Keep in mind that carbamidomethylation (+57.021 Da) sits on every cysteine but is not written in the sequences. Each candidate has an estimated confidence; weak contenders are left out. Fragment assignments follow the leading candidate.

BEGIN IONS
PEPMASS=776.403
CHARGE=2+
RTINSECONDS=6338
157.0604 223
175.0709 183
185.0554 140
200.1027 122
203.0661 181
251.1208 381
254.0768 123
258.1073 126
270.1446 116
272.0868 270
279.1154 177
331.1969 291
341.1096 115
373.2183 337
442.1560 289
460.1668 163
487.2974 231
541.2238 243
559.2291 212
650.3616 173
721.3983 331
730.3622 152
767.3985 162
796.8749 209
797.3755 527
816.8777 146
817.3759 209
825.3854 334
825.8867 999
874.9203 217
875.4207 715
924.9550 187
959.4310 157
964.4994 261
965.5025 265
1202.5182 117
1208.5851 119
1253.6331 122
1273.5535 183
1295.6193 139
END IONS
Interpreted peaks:
1253.6331,y11+
200.1027,b2+ +QA
767.3985,p-H2O++
Peptide matches:
* QAVTNAENTIYSIK: 60%
* another sequence or form: 40%

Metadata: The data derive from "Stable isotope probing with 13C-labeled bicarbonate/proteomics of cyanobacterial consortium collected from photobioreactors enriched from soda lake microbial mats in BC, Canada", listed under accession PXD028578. The analysed material came from Phormidium sp. OSCR. Proteolysis: trypsin. Spectra from Q Exactive, fragmentation method HCD.